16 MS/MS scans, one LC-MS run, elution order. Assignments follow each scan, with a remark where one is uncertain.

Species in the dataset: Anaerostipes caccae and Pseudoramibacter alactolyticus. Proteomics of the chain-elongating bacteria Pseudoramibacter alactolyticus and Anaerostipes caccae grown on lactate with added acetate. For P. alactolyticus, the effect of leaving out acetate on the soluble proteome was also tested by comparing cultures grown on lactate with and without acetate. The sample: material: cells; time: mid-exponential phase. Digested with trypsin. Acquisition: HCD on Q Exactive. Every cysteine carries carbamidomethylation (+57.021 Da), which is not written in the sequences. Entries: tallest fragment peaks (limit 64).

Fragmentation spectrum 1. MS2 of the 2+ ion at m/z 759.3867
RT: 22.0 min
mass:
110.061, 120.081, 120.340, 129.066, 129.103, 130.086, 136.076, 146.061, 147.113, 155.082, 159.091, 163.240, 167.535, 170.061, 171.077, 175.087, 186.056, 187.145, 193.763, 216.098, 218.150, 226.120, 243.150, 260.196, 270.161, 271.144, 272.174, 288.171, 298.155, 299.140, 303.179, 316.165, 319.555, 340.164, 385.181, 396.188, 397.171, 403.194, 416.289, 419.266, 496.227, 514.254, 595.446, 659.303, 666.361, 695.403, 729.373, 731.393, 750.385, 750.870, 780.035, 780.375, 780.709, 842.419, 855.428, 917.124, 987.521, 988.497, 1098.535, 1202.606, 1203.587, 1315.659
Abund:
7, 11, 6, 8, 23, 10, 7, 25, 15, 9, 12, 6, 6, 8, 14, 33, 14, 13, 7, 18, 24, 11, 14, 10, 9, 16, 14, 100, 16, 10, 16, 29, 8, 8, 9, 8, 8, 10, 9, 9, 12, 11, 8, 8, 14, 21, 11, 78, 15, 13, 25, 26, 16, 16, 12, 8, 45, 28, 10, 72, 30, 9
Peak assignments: y1+ at 147.113 | y2+ at 218.150 | y7+ at 731.393 | y10+ at 987.521 | y12+ at 1202.606 | b2+ at 316.165 | b3+ at 403.194 | y1-H2O+ at 129.103 | y1-NH3+ at 130.086 | y8-NH3+ at 842.419 | y11-NH3+ at 1098.535 | b2-H2O+ at 298.155 | b3-H2O+ at 385.181 | a1+ at 175.087 | a2+ at 288.171 | parent-H2O++ at 750.385 | parent-NH3++ at 750.870 | int(GA) at 129.066 | int(SQ) at 216.098 | int(QP) at 226.120 | int(PTDTV) at 514.254 | imm W at 159.091
Putative peptide: W(ox)LSQGAQPTDTVAK
Confidence in the match: moderate
Could also be: none found

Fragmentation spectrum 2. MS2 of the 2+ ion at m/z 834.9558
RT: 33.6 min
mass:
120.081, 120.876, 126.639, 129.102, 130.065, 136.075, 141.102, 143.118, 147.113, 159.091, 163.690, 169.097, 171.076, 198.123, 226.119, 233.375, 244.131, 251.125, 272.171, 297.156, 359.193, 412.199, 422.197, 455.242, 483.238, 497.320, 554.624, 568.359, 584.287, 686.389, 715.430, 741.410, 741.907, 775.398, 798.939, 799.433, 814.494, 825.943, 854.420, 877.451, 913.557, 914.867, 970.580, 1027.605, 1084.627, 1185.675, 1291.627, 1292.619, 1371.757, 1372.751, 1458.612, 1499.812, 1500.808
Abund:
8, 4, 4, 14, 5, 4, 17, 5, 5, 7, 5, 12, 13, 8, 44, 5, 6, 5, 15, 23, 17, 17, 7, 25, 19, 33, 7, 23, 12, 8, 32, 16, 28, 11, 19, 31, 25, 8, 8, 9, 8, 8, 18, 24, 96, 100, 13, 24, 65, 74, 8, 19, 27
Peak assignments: y2+ at 272.171 | y4+ at 497.320 | y5+ at 568.359 | y6+ at 715.430 | y7+ at 814.494 | y8+ at 913.557 | y9+ at 970.580 | y10+ at 1027.605 | y11+ at 1084.627 | y12+ at 1185.675 | y13+ at 1371.757 | y13++ at 686.389 | y14+ at 1499.812 | y15++ at 798.939 | b2+ at 169.097 | b3+ at 297.156 | b4+ at 483.238 | b5+ at 584.287 | b9+ at 854.420 | y14-H2O++ at 741.410 | y14-NH3++ at 741.907 | a2+ at 141.102 | a4+ at 455.242 | parent-NH3++ at 825.943 | int(PQ-CO) at 198.123 | int(PQ) at 226.119 | int(PQW) at 412.199 | imm F at 120.081 | imm W at 159.091 | y15++ 13C at 799.433 | y13+ 13C at 1372.751 | y14+ 13C at 1500.808
Putative peptide: APQWTGGGVVFAPKPR isolated at M+1
Confidence in the match: very high
Could also be: none found

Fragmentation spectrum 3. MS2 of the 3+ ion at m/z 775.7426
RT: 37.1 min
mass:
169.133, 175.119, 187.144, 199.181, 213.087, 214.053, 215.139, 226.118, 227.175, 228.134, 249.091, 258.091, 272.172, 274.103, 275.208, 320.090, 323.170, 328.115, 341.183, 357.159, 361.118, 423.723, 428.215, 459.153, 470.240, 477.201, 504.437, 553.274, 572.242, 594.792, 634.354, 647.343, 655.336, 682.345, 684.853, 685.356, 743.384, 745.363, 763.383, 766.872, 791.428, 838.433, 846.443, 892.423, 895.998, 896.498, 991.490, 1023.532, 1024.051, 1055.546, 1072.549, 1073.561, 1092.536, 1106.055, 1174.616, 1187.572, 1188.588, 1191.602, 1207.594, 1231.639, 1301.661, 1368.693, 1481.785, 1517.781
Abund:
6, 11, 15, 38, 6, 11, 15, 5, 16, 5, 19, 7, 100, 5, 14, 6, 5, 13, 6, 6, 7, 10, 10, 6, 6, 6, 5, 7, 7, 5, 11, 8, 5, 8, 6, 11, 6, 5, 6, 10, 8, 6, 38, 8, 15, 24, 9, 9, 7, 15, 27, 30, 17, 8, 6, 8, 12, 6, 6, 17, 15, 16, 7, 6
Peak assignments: y2+ at 275.208 | y5+ at 634.354 | y7+ at 846.443 | y7++ at 423.723 | y11+ at 1174.616 | y12+ at 1231.639 | y13+ at 1368.693 | y13++ at 684.853 | y14+ at 1481.785 | y17++ at 895.998 | y20++ at 1055.546 | y21++ at 1106.055 | b2+ at 215.139 | a2+ at 187.144 | int(TGD) at 274.103 | int(GDM(ox)) at 320.090 | int(PDD) at 328.115 | int(PDDM) at 459.153 | int(PDDMI) at 572.242 | y13++ 13C at 685.356 | y17++ 13C at 896.498
Putative peptide: LTGDM(ox)PLVLHGGTGIPDDMIKK isolated at M+1
Confidence in the match: very high
Could also be: none found

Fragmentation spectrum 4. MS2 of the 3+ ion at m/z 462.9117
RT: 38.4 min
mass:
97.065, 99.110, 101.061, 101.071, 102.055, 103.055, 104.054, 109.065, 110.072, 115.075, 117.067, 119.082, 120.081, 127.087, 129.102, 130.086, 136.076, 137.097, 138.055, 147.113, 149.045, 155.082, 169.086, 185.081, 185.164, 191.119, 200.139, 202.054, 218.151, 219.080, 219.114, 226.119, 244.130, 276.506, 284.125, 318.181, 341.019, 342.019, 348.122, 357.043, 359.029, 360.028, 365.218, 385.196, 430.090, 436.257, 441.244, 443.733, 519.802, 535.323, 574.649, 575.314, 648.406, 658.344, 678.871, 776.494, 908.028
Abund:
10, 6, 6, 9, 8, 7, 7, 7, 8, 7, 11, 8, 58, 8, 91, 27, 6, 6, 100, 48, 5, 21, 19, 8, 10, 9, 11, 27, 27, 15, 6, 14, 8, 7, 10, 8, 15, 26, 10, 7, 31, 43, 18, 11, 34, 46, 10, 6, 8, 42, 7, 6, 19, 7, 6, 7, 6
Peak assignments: y1+ at 147.113 | y2+ at 218.151 | y3+ at 365.218 | y4+ at 436.257 | y5+ at 535.323 | y6+ at 648.406 | y7+ at 776.494 | y9++ at 519.802 | b2+ at 219.080 | b3+ at 348.122 | y1-H2O+ at 129.102 | y1-NH3+ at 130.086 | y2-H2O+ at 200.139 | y10-H2O++ at 575.314 | b2-CH4SO+ at 155.082 | b3-CH4SO+ at 284.125 | parent-CH4SO+++ at 441.244 | int(VAF) at 318.181 | imm E at 102.055 | imm M at 104.054 | imm F at 120.081
Putative peptide: AM(ox)EFDKLVAFAK isolated at M+1
Confidence in the match: very high
Could also be: none found

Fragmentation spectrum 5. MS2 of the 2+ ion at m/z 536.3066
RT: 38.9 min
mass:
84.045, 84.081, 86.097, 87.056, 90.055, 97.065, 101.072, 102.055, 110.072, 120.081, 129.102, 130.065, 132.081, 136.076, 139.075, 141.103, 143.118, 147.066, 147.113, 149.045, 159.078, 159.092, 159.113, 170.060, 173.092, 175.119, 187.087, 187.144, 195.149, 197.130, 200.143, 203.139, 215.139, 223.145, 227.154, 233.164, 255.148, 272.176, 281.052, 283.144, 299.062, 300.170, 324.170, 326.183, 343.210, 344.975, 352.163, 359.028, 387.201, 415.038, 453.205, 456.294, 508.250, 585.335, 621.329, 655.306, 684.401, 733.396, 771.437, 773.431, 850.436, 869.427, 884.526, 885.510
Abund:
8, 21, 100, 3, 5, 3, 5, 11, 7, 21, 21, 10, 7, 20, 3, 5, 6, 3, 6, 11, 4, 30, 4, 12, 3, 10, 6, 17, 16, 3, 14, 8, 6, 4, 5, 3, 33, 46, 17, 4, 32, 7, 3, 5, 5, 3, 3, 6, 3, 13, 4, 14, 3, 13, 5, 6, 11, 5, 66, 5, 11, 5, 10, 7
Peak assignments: y1+ at 175.119 | y2+ at 272.176 | y3+ at 343.210 | y4+ at 456.294 | y5+ at 585.335 | y6+ at 684.401 | y7+ at 771.437 | y8+ at 884.526 | b2+ at 300.170 | b3+ at 387.201 | y2-NH3+ at 255.148 | y3-NH3+ at 326.183 | imm E-H2O at 84.045 | imm L/I at 86.097 | imm E at 102.055 | imm W at 159.092
Putative peptide: WLSVELAPR isolated at M+1
Confidence in the match: very high
Could also be: none found

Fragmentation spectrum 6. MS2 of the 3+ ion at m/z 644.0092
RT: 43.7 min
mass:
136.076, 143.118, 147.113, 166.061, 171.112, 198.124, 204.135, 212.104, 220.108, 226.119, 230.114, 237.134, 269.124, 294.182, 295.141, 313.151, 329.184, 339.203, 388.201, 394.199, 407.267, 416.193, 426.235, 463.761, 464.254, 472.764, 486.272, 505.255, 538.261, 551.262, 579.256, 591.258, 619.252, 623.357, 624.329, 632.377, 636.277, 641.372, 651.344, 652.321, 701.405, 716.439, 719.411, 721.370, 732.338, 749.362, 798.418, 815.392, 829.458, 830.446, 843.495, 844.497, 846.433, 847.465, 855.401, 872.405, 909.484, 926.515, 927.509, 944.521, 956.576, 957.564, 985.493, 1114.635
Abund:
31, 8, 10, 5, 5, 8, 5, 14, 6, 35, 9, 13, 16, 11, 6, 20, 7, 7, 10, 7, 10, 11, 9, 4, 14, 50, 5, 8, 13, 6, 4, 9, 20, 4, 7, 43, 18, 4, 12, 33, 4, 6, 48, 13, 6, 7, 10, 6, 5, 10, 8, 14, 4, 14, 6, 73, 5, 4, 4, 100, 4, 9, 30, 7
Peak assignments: y1+ at 147.113 | y2+ at 294.182 | y3+ at 407.267 | y3++ at 204.135 | y5+ at 632.377 | y6+ at 719.411 | y7+ at 847.465 | y8+ at 944.521 | y8++ at 472.764 | y10+ at 1114.635 | y14++ at 798.418 | b2+ at 237.134 | b5+ at 505.255 | b6+ at 652.321 | b7+ at 815.392 | b8+ at 872.405 | b9+ at 985.493 | y6-H2O+ at 701.405 | y7-H2O+ at 829.458 | y7-NH3+ at 830.446 | y8-H2O+ at 926.515 | y8-H2O++ at 463.761 | y8-NH3++ at 464.254 | a6+ at 624.329 | int(GL-CO) at 143.118 | int(GL) at 171.112 | int(PQ-CO) at 198.124 | int(PQ) at 226.119 | int(PGN) at 269.124 | int(PQS-H2O) at 295.141 | int(PQS) at 313.151 | int(LPQ) at 339.203 | int(PGNF) at 416.193 | int(LPQS) at 426.235 | int(PQLF) at 486.272 | int(PQSPQ) at 538.261 | int(PGNFY) at 579.256 | int(PGNFYG) at 636.277 | int(PQSPQL) at 651.344 | imm Y at 136.076
Putative peptide: VHPGNFYGLPQSPQLFK isolated at M+1
Confidence in the match: very high
Could also be: none found

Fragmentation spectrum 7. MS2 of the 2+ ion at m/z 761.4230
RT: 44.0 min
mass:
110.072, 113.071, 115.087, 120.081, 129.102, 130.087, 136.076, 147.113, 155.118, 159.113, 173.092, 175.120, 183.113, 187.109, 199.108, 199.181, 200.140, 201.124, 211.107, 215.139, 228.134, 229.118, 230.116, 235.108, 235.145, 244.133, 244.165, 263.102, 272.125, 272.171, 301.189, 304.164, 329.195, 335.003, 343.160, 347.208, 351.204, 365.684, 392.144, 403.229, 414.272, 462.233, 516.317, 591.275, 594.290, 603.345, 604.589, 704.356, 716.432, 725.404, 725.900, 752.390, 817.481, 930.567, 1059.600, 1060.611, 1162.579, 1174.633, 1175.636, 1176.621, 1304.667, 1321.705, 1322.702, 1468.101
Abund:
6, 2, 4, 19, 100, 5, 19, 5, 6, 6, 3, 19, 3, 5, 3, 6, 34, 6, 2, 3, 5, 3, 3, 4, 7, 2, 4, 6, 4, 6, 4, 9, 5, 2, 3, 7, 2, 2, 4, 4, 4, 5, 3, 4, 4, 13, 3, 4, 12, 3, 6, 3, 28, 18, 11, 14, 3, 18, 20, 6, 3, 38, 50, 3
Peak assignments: y1+ at 175.120 | y2+ at 304.164 | y3+ at 403.229 | y4+ at 516.317 | y5+ at 603.345 | y6+ at 716.432 | y7+ at 817.481 | y8+ at 930.567 | y9+ at 1059.600 | y10+ at 1174.633 | y11+ at 1321.705 | y12++ at 725.404 | b2+ at 200.140 | b3+ at 347.208 | b4+ at 462.233 | b5+ at 591.275 | b6+ at 704.356 | y11-NH3+ at 1304.667 | b2-NH3+ at 183.113 | b3-H2O+ at 329.195 | int(LS) at 201.124 | int(VE-H2O) at 211.107 | int(LT) at 215.139 | int(VE) at 229.118 | int(FD-CO) at 235.108 | int(FD) at 263.102 | int(FDE) at 392.144 | imm F at 120.081 | y12++ 13C at 725.900 | y9+ 13C at 1060.611 | y10+ 13C at 1175.636 | y11+ 13C at 1322.702
Putative peptide: AKFDELTLSLVER isolated at M+1
Confidence in the match: very high
Could also be: none found

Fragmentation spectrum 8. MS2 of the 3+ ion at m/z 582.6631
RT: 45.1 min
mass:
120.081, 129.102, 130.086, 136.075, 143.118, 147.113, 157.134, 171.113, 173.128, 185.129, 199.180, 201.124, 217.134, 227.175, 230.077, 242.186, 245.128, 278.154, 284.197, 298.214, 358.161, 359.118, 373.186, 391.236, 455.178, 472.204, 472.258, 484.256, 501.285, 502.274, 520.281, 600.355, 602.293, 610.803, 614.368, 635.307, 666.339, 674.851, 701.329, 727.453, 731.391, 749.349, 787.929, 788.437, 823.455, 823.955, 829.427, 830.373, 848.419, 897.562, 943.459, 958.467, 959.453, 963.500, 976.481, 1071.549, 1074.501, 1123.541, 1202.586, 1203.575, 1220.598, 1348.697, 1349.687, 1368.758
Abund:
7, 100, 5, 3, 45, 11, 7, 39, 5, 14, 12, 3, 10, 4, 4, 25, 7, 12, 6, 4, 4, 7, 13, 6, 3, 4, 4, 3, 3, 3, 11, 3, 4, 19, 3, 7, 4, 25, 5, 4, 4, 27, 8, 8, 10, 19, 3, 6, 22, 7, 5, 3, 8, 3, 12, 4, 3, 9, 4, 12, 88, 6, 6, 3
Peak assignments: y1+ at 147.113 | y2+ at 278.154 | y3+ at 391.236 | y4+ at 520.281 | y5+ at 635.307 | y6+ at 749.349 | y7+ at 848.419 | y8+ at 976.481 | y9+ at 1123.541 | y10+ at 1220.598 | y10++ at 610.803 | y11+ at 1348.697 | y11++ at 674.851 | y12++ at 731.391 | y13++ at 787.929 | y14++ at 823.455 | b2+ at 171.113 | b3+ at 284.197 | b8+ at 897.562 | y1-H2O+ at 129.102 | y1-NH3+ at 130.086 | y4-H2O+ at 502.274 | y8-H2O+ at 958.467 | y8-NH3+ at 959.453 | y10-H2O+ at 1202.586 | y10-NH3+ at 1203.575 | y10-NH3++ at 602.293 | y11-NH3++ at 666.339 | a2+ at 143.118 | int(AL-CO) at 157.134 | int(AL) at 185.129 | int(LL-CO) at 199.180 | int(PF-CO) at 217.134 | int(LL) at 227.175 | int(ND) at 230.077 | int(LK) at 242.186 | int(PF) at 245.128 | int(ALL) at 298.214 | int(DEL) at 358.161 | int(NDE) at 359.118 | int(PFQ) at 373.186 | int(NDEL) at 472.204 | int(PFQV) at 472.258 | int(KPFQ) at 501.285 | int(PFQVND) at 701.329 | imm F at 120.081 | y13++ 13C at 788.437 | y14++ 13C at 823.955
Putative peptide: VALLKPFQVNDELMK isolated at M+1
Confidence in the match: very high
Could also be: none found

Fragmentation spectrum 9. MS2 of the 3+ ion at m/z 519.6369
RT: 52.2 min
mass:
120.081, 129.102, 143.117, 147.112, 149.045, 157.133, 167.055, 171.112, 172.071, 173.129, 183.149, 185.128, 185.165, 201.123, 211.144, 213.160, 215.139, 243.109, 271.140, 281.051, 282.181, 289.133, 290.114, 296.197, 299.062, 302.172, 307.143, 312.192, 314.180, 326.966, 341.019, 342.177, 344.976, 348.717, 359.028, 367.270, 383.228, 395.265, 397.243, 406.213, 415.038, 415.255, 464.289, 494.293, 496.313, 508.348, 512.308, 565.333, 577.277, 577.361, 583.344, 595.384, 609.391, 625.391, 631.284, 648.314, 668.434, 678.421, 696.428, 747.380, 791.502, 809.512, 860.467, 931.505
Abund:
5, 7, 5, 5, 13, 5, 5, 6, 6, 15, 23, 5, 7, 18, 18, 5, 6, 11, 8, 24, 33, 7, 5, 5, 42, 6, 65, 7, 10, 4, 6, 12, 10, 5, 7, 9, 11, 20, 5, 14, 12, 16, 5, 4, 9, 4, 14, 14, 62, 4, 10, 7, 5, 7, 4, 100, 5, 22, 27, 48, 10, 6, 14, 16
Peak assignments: y1+ at 147.112 | y2+ at 307.143 | y3+ at 406.213 | y5+ at 577.277 | y6+ at 648.314 | y7+ at 747.380 | y8+ at 860.467 | y9+ at 931.505 | b2+ at 201.123 | b4+ at 415.255 | b5+ at 512.308 | b6+ at 625.391 | b7+ at 696.428 | b8+ at 809.512 | y1-H2O+ at 129.102 | y2-H2O+ at 289.133 | y2-NH3+ at 290.114 | y6-NH3+ at 631.284 | b3-H2O+ at 296.197 | b4-H2O+ at 397.243 | b5-H2O+ at 494.293 | b7-H2O+ at 678.421 | b8-H2O+ at 791.502 | a2+ at 173.129 | a7+ at 668.434 | int(VA-CO) at 143.117 | int(IA-CO) at 157.133 | int(VA) at 171.112 | int(GN) at 172.071 | int(PI-CO) at 183.149 | int(IA) at 185.128 | int(LV-CO) at 185.165 | int(PI) at 211.144 | int(LV) at 213.160 | int(IT) at 215.139 | int(AGN) at 243.109 | int(GNV) at 271.140 | int(PIA) at 282.181 | int(SIT) at 302.172 | int(ITP) at 312.192 | int(VAGN) at 342.177 | int(TPIA) at 383.228 | int(PIAL) at 395.265
Putative peptide: ISITPIALVAGNVCK isolated at M+1
Confidence in the match: very high
Could also be: none found

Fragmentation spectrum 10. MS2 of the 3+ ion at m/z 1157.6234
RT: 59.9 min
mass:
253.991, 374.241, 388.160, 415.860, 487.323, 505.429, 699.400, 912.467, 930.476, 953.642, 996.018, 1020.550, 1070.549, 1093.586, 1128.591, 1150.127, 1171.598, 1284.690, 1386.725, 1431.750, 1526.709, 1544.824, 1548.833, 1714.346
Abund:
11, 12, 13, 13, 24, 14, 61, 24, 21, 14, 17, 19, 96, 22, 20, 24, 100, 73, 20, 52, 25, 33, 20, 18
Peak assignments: y3+ at 374.241 | y4+ at 487.323 | y6+ at 699.400 | y11+ at 1070.549 | y12+ at 1171.598 | y13+ at 1284.690 | y14+ at 1431.750 | y15+ at 1544.824 | b11+ at 930.476 | b22++ at 1093.586 | b23++ at 1150.127 | y20-NH3++ at 1020.550 | b5-H2O+ at 388.160 | b11-H2O+ at 912.467
Putative peptide: GSGGFGGPLTVKPEEGKDVLLFITGGGAEPDIVQK isolated at M+1
Confidence in the match: high
Could also be: none found

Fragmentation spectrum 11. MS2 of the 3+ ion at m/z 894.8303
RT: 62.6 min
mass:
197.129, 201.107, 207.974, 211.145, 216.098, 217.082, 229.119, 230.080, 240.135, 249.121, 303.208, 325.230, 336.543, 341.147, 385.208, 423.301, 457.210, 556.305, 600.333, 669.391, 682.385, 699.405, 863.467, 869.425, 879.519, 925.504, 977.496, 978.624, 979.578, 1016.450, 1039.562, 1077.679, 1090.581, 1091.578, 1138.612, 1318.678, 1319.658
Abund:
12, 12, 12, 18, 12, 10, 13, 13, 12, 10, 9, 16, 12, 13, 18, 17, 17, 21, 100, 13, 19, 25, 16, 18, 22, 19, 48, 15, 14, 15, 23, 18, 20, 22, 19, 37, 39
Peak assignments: y5+ at 600.333 | y6+ at 699.405 | y8+ at 977.496 | y9+ at 1090.581 | y11+ at 1318.678 | b6+ at 669.391 | b8+ at 879.519 | b10+ at 1077.679 | y6-NH3+ at 682.385 | b21-NH3++ at 1138.612 | int(VP) at 197.129 | int(PI) at 211.145 | int(LD) at 229.119 | int(PDQ) at 341.147 | int(VGLD) at 385.208 | int(LDPM) at 457.210 | y9+ 13C at 1091.578
Putative peptide: IKQLDAPIVVGLDPMLDYVPDQIK isolated at M+2
Confidence in the match: high
Could also be: none found

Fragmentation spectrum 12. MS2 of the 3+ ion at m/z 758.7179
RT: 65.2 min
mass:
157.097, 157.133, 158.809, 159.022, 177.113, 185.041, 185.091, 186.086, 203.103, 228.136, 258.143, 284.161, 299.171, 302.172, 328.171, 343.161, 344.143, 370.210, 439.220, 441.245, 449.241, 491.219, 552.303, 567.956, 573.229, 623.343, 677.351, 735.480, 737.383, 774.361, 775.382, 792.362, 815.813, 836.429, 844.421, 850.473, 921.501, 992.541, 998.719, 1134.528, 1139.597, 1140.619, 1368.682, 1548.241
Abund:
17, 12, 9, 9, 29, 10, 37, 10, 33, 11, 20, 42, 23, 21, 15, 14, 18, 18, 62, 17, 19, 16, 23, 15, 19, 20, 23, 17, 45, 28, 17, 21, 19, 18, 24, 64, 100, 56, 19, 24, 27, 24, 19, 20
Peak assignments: y3+ at 439.220 | y4+ at 552.303 | y5+ at 623.343 | y6+ at 737.383 | y7+ at 850.473 | y8+ at 921.501 | y9+ at 992.541 | y12+ at 1368.682 | b2+ at 203.103 | b3+ at 302.172 | b4+ at 449.241 | b6+ at 677.351 | b10+ at 1134.528 | y2-H2O+ at 258.143 | b2-H2O+ at 185.091 | b3-H2O+ at 284.161 | b7-H2O+ at 774.361 | int(NA) at 186.086 | int(IN) at 228.136 | int(AIN) at 299.171 | int(DIN) at 343.161 | int(LDD) at 344.143 | int(AAIN) at 370.210
Putative peptide: TTVFLDDINDFAAINAIYEK isolated at M+1
Confidence in the match: very high
Could also be: none found

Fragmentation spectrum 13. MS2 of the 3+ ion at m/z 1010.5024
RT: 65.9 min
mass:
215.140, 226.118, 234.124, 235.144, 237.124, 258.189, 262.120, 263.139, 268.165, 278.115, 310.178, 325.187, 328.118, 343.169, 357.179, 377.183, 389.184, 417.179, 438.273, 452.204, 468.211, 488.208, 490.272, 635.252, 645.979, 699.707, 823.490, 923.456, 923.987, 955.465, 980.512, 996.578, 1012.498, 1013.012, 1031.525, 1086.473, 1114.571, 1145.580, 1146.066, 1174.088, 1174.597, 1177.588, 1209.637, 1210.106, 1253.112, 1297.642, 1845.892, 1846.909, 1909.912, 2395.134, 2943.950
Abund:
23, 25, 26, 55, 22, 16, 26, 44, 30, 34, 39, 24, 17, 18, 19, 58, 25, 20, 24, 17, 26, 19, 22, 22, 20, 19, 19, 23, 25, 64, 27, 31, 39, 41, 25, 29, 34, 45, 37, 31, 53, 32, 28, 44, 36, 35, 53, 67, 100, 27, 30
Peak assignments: y2+ at 310.178 | y5++ at 343.169 | y16+ at 1909.912 | y16++ at 955.465 | y20++ at 1145.580 | y21++ at 1174.088 | y23++ at 1253.112 | b2+ at 263.139 | b3+ at 377.183 | y16-CH4SO++ at 923.456 | a2+ at 235.144 | int(AGP) at 226.118 | int(PAV) at 268.165 | int(GPAV) at 325.187 | y21++ 13C at 1174.597
Putative peptide: VYNFSAGPAVLPEEVLKEAAEEM(ox)LDYK isolated at M+1
Confidence in the match: moderate
Could also be: VYNFSAGPAVLP(ox)EEVLKEAAEEMLDYK isolated at M+1, very low
Localization is not certain.

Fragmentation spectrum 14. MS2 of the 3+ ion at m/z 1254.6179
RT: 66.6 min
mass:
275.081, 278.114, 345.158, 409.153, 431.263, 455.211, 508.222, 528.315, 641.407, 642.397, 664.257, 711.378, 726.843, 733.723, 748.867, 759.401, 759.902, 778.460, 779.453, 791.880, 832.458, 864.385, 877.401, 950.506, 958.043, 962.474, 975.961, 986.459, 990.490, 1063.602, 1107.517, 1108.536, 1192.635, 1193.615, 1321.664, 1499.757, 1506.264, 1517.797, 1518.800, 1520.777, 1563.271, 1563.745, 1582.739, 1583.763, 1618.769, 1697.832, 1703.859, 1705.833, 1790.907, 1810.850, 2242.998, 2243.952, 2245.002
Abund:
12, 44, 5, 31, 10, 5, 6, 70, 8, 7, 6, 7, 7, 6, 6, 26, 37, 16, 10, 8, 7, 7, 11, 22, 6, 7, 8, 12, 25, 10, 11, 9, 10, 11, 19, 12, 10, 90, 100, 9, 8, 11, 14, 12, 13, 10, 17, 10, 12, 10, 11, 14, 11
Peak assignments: y4+ at 431.263 | y5+ at 528.315 | y6+ at 641.407 | y7+ at 778.460 | y9+ at 950.506 | y10+ at 1063.602 | y11+ at 1192.635 | y12+ at 1321.664 | y14+ at 1517.797 | y14++ at 759.401 | y15+ at 1703.859 | y16+ at 1790.907 | y17++ at 975.961 | b2+ at 278.114 | b3+ at 409.153 | b4+ at 508.222 | b7+ at 864.385 | b9+ at 1107.517 | b14+ at 1582.739 | b14++ at 791.880 | b19+ at 2242.998 | y14-H2O+ at 1499.757 | int(NC) at 275.081 | int(NMV) at 345.158 | int(PVEE) at 455.211 | y14++ 13C at 759.902 | y14+ 13C at 1518.800
Putative peptide: YNMVQDLKDGGTFLLNCSWPVEEIGDHLPGQVK isolated at M+2
Confidence in the match: high
Could also be: YNMVQDLKDGGTFLLN(deam)CSWPVEEIGDHLPGQVK isolated at M+1, very low
Deamidation and a 13C precursor both add about 1 Da.

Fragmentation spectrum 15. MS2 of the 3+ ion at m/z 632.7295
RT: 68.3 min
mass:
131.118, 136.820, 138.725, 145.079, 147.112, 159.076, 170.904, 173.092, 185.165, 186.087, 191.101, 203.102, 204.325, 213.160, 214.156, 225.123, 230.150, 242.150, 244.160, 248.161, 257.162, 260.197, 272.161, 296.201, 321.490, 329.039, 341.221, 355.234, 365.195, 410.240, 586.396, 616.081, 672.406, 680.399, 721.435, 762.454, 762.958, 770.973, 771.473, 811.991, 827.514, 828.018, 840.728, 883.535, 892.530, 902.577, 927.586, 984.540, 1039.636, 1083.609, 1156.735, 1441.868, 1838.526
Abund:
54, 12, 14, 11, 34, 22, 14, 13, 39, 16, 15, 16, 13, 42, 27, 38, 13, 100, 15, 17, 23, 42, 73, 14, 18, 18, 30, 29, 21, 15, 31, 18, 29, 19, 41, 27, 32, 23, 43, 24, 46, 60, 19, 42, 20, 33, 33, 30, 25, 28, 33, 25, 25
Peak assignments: y1+ at 147.112 | y2+ at 260.197 | y5+ at 586.396 | y8+ at 927.586 | y10+ at 1156.735 | y13+ at 1441.868 | y13++ at 721.435 | y14++ at 770.973 | y15++ at 827.514 | b2+ at 242.150 | b3+ at 355.234 | b10+ at 1083.609 | y14-NH3++ at 762.454 | b2-NH3+ at 225.123 | a2+ at 214.156 | int(QIV) at 341.221 | y14-NH3++ 13C at 762.958 | y14++ 13C at 771.473 | y15++ 13C at 828.018
Putative peptide: IQIVVDATKDLLLNVLK isolated at M+1
Confidence in the match: very high
Could also be: none found

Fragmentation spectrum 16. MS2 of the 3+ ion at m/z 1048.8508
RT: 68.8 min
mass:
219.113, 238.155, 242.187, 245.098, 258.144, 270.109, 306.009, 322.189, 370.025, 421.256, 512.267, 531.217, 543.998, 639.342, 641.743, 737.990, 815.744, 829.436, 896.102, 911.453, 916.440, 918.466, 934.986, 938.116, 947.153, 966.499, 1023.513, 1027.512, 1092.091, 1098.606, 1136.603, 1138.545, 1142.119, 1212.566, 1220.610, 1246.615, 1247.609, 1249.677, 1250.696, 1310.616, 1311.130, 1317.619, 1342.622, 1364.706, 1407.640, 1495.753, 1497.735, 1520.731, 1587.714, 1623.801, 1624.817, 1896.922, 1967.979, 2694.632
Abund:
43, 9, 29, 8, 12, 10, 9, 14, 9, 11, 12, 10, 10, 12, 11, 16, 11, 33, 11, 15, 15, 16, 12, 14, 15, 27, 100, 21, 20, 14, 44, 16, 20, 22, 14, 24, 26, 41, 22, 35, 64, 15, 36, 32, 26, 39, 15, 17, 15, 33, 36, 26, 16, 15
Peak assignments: y2+ at 322.189 | y3+ at 421.256 | y6+ at 829.436 | y7+ at 966.499 | y8+ at 1023.513 | y8++ at 512.267 | y9+ at 1136.603 | y10+ at 1249.677 | y11+ at 1364.706 | y12+ at 1495.753 | y13+ at 1623.801 | y15+ at 1896.922 | y16+ at 1967.979 | y22++ at 1342.622 | y23+++ at 938.116 | b2+ at 219.113 | b8+ at 918.466 | b11+ at 1247.609 | b12+ at 1407.640 | b13+ at 1520.731 | y22-CH4SO++ at 1310.616 | int(IK) at 242.187 | int(PM(ox)) at 245.098 | y13+ 13C at 1624.817
Putative peptide: FAIKPM(ox)DVEEACIQMDLLGHNFFVFR isolated at M+1
Confidence in the match: high
Could also be: FAIKP(ox)MDVEEACIQMDLLGHNFFVFR isolated at M+1, very low
Localization is not certain.